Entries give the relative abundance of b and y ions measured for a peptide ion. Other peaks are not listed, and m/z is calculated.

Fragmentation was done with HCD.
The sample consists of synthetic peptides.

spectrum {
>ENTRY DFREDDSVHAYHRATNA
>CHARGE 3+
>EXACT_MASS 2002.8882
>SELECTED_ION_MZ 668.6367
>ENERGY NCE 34
mass/charge,Int. %,Ion
204.0979,3.00,y(2)
335.1750,4.00,y(6)^2
416.7067,2.00,y(7)^2
419.2037,4.00,b(3)
433.1698,2.00,b(7)^2
452.2252,8.00,y(8)^2
520.7546,47.00,y(9)^2
532.2838,15.00,y(5)
548.2463,5.00,b(4)
551.2334,37.99,b(9)^2
586.7520,16.00,b(10)^2
613.8049,11.00,y(11)^2
663.2733,30.00,b(5)
669.3427,100.00,y(6)
671.3184,6.00,y(12)^2
778.3002,37.99,b(6)
832.4060,75.98,y(7)
850.3822,6.00,b(14)^2
865.3323,35.01,b(7)
903.4431,83.98,y(8)
964.4007,77.98,b(8)
1040.5021,14.00,y(9)
}

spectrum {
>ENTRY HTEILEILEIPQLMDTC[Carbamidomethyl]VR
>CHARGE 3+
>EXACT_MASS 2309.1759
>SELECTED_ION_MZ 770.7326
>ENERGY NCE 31
mass/charge,Int. %,Ion
175.1190,7.00,y(1)
362.1872,5.00,b(6)^2
418.7292,7.00,b(7)^2
434.2180,5.00,y(3)
475.2713,6.00,b(8)^2
481.2405,8.00,b(4)
535.2657,22.00,y(4)
560.2679,32.01,y(9)^2
594.3246,8.00,b(5)
650.2927,12.00,y(5)
723.3672,42.99,b(6)
781.3331,24.00,y(6)
836.4512,54.00,b(7)
894.4172,24.00,y(7)
949.5353,22.00,b(8)
1022.4758,10.00,y(8)
1078.5779,56.01,b(9)
1119.5286,100.00,y(9)
1191.6620,10.00,b(10)
}

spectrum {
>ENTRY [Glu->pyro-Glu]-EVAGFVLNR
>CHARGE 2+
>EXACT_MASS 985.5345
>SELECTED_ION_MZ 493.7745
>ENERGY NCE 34
mass/charge,Int. %,Ion
175.1190,14.00,y(1)
211.1077,4.00,b(2)
251.1608,2.00,y(4)^2
282.1448,45.00,b(3)
289.1619,21.00,y(2)
324.6950,3.00,y(5)^2
339.1663,45.00,b(4)
402.2459,81.01,y(3)
486.2347,12.00,b(5)
501.3144,100.00,y(4)
585.3031,2.00,b(6)
648.3828,23.00,y(5)
705.4042,37.01,y(6)
776.4413,11.00,y(7)
}

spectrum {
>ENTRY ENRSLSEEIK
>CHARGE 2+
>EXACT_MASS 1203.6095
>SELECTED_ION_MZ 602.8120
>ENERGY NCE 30
mass/charge,Int. %,Ion
147.1128,39.99,y(1)
260.1969,43.99,y(2)
389.2395,6.00,y(3)
400.1939,2.00,b(3)
408.6960,3.00,b(7)^2
473.2173,7.00,b(8)^2
518.2820,2.00,y(4)
538.2908,27.00,y(9)^2
600.3100,6.00,b(5)
605.3141,5.00,y(5)
687.3420,5.00,b(6)
805.4302,4.00,y(7)
816.3846,23.00,b(7)
945.4272,100.00,b(8)
1058.5112,32.01,b(9)
}

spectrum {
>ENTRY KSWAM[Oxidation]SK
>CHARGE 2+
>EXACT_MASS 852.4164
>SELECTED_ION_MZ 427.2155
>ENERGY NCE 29
mass/charge,Int. %,Ion
147.1128,12.50,y(1)
216.1343,12.50,b(2)
234.1448,15.91,y(2)
319.6520,2.27,y(5)^2
363.1680,3.41,y(6)^2
381.1802,18.19,y(3)
402.2136,1.14,b(3)
452.2173,30.69,y(4)
473.2507,3.41,b(4)
620.2861,3.41,b(5)
638.2966,43.17,y(5)
707.3181,12.50,b(6)
725.3287,100.00,y(6)
}

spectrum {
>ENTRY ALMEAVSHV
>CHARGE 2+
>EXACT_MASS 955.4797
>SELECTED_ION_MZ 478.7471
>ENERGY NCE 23
mass/charge,Int. %,Ion
118.0863,4.00,y(1)
185.1284,48.00,b(2)
255.1452,6.00,y(2)
316.1689,11.00,b(3)
342.1772,14.00,y(3)
386.6866,56.98,y(7)^2
420.2076,3.00,b(8)^2
441.2456,13.00,y(4)
443.2286,7.00,y(8)^2
445.2115,7.00,b(4)
512.2827,33.01,y(5)
516.2487,4.00,b(5)
615.3171,2.00,b(6)
641.3253,54.98,y(6)
772.3658,100.00,y(7)
839.4080,2.00,b(8)
885.4499,2.00,y(8)
}

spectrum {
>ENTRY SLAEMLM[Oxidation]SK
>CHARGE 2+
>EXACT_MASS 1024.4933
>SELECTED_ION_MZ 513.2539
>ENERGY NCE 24
mass/charge,Int. %,Ion
201.1234,45.00,b(2)
234.1448,3.00,y(2)
272.1605,13.00,b(3)
381.1802,6.00,y(3)
401.2031,5.00,b(4)
413.1959,8.00,y(7)^2
469.7379,3.00,y(8)^2
494.2643,12.00,y(4)
532.2435,2.00,b(5)
625.3048,24.00,y(5)
754.3474,29.00,y(6)
825.3845,100.00,y(7)
}

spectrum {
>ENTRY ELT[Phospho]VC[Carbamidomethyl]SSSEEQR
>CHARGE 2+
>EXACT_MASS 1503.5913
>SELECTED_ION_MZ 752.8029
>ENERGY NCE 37
mass/charge,Int. %,Ion
175.1190,10.00,y(1)
243.1339,4.00,b(2)
303.1775,15.00,y(2)
424.1479,5.00,b(3)
432.2201,7.00,y(3)
491.6984,1.00,y(8)^2
561.2627,4.00,y(4)
648.2947,10.00,y(5)
735.3268,20.00,y(6)
822.3588,54.00,y(7)
982.3895,100.00,y(8)
1081.4579,16.00,y(9)
}

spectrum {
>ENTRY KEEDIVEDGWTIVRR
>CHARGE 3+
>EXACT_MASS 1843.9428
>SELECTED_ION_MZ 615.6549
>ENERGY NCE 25
mass/charge,Int. %,Ion
175.1190,9.00,y(1)
258.1448,5.00,b(2)
322.7137,2.00,y(5)^2
387.1874,5.00,b(3)
444.2641,62.99,y(7)^2
501.7776,14.00,y(8)^2
502.2144,9.00,b(4)
566.2989,7.00,y(9)^2
672.3751,28.00,y(11)^2
729.8886,17.00,y(12)^2
794.4099,56.98,y(13)^2
835.9229,9.00,b(14)^2
843.4094,2.00,b(7)
858.9312,100.00,y(14)^2
958.4364,11.00,b(8)
1015.4578,2.00,b(9)
}

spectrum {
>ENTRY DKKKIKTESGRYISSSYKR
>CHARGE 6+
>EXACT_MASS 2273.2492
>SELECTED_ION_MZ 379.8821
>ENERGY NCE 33
mass/charge,Int. %,Ion
175.1190,100.00,y(1)
233.6423,13.11,y(3)^2
244.1292,6.56,b(2)
250.6632,3.28,b(4)^2
277.1583,22.95,y(4)^2
281.5201,3.28,b(7)^3
303.2139,96.73,y(2)
320.6743,21.31,y(5)^2
364.1903,31.15,y(6)^2
371.2527,8.20,b(6)^2
372.2242,8.20,b(3)
406.2193,13.11,y(10)^3
420.7323,3.28,y(7)^2
424.5858,13.11,b(11)^3
435.2299,22.95,y(11)^3
466.2773,54.10,y(3)
478.2442,3.28,y(12)^3
478.9403,13.11,b(12)^3
511.9267,4.92,y(13)^3
516.6350,8.20,b(13)^3
545.6457,4.92,b(14)^3
553.3093,49.17,y(4)
554.6251,9.84,y(14)^3
608.8253,6.56,y(10)^2
640.3413,32.79,y(5)
652.3413,32.79,y(11)^2
716.8626,14.76,y(12)^2
727.3734,32.79,y(6)
767.3864,14.76,y(13)^2
}

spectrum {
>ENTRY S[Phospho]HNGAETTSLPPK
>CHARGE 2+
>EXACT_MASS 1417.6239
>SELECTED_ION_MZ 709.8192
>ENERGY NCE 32
mass/charge,Int. %,Ion
147.1128,5.00,y(1)
244.1656,23.00,y(2)
305.0645,9.00,b(2)
341.2183,100.00,y(3)
454.3024,3.00,y(4)
547.1661,2.00,b(5)
743.4298,3.00,y(7)
943.5095,3.00,y(9)
1000.5309,16.00,y(10)
1114.5739,10.00,y(11)
}